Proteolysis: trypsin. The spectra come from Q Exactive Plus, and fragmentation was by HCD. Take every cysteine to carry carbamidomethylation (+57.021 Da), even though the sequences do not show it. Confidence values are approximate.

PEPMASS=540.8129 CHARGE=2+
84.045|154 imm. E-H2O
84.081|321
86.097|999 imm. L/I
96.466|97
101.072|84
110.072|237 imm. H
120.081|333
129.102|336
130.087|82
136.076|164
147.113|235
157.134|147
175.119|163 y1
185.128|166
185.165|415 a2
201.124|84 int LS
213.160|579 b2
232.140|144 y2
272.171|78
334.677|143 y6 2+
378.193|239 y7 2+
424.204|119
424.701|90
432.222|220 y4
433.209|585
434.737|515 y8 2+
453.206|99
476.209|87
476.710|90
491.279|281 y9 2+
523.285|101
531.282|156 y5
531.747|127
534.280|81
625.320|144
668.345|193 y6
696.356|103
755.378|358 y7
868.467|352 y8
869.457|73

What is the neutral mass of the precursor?
The m/z less the proton mass (1.00728), all multiplied by 2, is 1079.611 Da.

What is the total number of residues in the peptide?
Residues: 10.

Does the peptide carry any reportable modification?
No modifications to list.

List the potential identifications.
VLLSHVAEGR (confident, 99%)

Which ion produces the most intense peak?
That's imm. L/I at m/z 86.097, in other words the immonium ion of leucine or isoleucine.

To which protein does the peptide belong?
Cand-1 (WBGene00280363, A0A2A6C1F5, Pristionchus pacificus), residues 256 to 265.